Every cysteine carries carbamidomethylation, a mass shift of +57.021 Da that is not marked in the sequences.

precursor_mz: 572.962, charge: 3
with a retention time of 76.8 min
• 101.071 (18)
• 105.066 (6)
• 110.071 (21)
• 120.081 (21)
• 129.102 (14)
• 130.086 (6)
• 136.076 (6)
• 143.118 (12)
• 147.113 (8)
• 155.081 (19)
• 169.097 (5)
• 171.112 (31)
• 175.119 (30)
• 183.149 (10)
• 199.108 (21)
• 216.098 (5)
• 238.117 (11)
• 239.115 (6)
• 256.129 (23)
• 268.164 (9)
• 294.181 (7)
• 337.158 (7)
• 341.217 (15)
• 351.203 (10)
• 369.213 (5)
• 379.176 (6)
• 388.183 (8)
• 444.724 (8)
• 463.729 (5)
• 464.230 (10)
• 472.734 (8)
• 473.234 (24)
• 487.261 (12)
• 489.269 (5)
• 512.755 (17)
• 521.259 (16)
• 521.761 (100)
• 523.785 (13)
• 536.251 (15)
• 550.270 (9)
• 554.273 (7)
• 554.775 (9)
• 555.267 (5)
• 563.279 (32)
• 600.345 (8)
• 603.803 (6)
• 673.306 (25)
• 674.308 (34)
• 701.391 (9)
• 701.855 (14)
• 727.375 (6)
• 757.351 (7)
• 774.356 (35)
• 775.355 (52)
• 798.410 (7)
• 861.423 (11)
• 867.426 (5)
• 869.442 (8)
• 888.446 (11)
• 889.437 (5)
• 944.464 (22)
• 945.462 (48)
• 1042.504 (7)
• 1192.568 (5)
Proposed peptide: AN(+0.98)KFLTPGLTHTMER 90%
Mods: deamidation on N2
Formula: C75H121N21O23S
Monoisotopic mass: 1715.8665 Da
Backbone bonds with an ion: 7 of 14
Precursor neutral mass: 1715.864 Da
Order taken from the database: A1-K3, F4-T6, G8-L9, T12-E14
Assignments: immonium H at 110.071, immonium F at 120.081, y1 at 175.119, internal TPG-H2O at 238.117, internal TPG at 256.129, internal PGL at 268.164, y5^2 at 337.158, internal LTPG at 369.213, y8-H2O^2 at 463.729, y8^2 at 472.734, y9-NH3^2 at 512.755, y9^2 at 521.259, y4 at 536.251, y10-NH3^2 at 563.279, y5 at 673.306, y12^2 at 701.855, y6 at 774.356, y7-H2O at 869.442, y8 at 944.464

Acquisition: The sample was obtained from Homo sapiens. Conditions of this sample: material: ejaculated spermatozoa. MS/MS fragmentation: HCD.